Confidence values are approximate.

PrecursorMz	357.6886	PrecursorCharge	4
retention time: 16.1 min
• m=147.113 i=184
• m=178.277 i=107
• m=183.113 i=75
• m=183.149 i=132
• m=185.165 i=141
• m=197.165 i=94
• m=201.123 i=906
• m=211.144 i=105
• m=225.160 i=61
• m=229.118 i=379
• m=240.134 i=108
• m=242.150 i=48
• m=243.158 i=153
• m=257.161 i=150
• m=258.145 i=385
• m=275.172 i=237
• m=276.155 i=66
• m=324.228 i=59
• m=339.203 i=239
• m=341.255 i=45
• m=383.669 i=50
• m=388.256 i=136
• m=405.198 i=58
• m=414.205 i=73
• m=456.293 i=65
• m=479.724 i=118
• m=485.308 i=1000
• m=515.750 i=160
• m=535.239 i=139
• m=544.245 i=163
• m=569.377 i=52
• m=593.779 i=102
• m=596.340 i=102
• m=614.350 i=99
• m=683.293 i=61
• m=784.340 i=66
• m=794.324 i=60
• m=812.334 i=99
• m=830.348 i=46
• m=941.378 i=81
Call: KLVEMEREHEK
Probability: 0.99
Alternative assignments: none
Chemical formula: C60H102N18O20S
Theoretical neutral mass: 1426.7238 Da
Error: +1.0 ppm
Cleavages seen: 6 of 10
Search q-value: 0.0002
Protein's organism: Homo sapiens
Neutral mass: 1426.725 Da
What each peak is: y1 at 147.113, b2-NH3 at 225.160, y2-H2O at 258.145, y2 at 276.155, b3-NH3 at 324.228, b3 at 341.255, y6-H2O++ at 405.198, y6++ at 414.205, y7++ at 479.724, y8-H2O++ at 535.239, y8++ at 544.245, y9++ at 593.779

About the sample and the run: Species listed for the study: Homo sapiens and Mus musculus. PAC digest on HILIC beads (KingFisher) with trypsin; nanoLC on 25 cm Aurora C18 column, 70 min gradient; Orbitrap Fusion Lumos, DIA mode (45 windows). Conditions of this sample: genotype: JMJD5 wild type. Digestion protease: trypsin. Mass spectrometer Orbitrap Fusion Lumos, fragmentation HCD.